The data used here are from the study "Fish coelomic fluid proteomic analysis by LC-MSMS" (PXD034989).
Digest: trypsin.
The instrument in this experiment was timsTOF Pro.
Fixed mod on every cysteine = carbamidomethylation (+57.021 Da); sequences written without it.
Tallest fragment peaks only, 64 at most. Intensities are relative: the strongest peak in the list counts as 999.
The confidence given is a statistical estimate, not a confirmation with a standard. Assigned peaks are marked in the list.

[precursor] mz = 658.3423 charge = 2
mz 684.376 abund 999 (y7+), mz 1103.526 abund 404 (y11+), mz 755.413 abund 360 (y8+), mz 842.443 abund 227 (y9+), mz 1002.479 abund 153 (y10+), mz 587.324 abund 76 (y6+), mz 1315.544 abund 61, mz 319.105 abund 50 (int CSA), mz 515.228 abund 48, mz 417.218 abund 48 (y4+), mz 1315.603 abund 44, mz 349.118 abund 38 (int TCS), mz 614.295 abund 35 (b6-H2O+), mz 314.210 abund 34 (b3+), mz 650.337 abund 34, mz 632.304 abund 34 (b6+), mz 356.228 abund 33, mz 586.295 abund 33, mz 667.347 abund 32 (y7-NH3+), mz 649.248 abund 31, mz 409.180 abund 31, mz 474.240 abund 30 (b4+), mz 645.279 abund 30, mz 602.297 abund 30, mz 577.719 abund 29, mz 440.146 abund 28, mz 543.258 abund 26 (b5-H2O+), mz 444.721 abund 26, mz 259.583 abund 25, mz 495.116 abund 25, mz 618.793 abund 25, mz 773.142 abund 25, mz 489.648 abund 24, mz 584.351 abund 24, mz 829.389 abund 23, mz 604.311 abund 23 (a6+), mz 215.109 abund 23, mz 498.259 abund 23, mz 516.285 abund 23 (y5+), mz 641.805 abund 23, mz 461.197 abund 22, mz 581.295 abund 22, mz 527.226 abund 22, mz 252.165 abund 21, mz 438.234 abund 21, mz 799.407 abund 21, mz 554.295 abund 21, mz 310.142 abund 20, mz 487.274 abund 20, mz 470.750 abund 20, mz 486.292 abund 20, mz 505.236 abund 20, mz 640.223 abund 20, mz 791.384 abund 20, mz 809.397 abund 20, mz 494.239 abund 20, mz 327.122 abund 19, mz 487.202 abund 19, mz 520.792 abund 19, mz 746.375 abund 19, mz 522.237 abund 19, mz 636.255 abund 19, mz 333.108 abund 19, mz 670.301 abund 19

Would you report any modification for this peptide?
No reportable modification.

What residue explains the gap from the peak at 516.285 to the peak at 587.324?
It works out to 71.039, which fits alanine (A) (residue mass 71.037).

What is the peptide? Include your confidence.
{"VITCSAPAVANGR": "firm"}

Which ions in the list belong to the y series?
y4, y5, y6, y7, y8, y9, y10 and y11.

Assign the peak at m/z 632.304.
Ion: b6+. m/z: 632.304. Corresponds to the first 6 residues (VITCSA), charge 1+.

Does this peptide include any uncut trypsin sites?
No missed cleavages.

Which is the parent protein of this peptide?
Complement receptor type 1-like isoform X1 (LOC113041309, A0A6P6JCL3, Carassius auratus), residues 220 to 232 (shared; other genes: 13).